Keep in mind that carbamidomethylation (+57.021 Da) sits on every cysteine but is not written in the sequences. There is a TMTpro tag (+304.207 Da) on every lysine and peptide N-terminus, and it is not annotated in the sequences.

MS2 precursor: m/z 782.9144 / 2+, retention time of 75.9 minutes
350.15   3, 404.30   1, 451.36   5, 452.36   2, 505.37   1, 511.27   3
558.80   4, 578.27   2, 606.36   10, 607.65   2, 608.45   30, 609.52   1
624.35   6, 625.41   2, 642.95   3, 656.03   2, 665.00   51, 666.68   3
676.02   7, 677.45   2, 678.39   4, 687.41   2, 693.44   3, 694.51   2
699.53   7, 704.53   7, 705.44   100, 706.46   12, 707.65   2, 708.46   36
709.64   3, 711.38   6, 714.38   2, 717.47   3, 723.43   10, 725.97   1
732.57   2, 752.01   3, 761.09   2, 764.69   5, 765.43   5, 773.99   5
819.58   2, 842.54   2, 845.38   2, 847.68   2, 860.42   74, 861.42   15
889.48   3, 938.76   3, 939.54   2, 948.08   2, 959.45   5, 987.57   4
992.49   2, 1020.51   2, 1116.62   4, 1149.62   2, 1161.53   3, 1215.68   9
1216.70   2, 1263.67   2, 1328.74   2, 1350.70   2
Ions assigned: 350.15 y3; 578.27 y5; 860.42 y8; 959.45 y9; 1161.53 y11; 404.30 b1; 606.36 b3; 705.44 b4; 987.57 b7; 1116.62 b8; 1215.68 b9; 1328.74 b10; 687.41 b4-H2O; 773.99 prec-H2O^2+; 861.42 y8 M+1; 1216.70 b9 M+1
Assignment: VDSVPGQEVLSM
Confidence: 0.99
PTMs: only the fixed ones
Mass error: +0.2 ppm
Backbone bonds with an ion: 7 of 11
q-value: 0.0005
Protein: Retinol-binding protein 3 (RBP3, P10745)
Residues: 135-146
Organism: Homo sapiens
Precursor neutral mass: 1563.814 Da
Termini: one end was not made by the enzyme
Stretches of unproven order: D2-S3, P5-Q7, S11-M12

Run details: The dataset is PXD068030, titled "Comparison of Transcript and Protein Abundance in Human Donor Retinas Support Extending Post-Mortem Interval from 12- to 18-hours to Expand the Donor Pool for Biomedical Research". The sample was taken from Homo sapiens. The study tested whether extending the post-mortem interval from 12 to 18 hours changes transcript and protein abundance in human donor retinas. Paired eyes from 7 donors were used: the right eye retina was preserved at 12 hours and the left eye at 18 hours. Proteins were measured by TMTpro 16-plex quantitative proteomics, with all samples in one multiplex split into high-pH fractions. Conditions of this sample: material: retina (macular punch inferior to fovea); mixed in multiplex: post-mortem interval 12 h and 18 h, 7 donors; fraction: high pH fraction 21% acetonitrile. enzyme=trypsin. Spectra from Orbitrap Eclipse, fragmentation method CID. Fragment masses are of low resolution, good to about 0.5 m/z.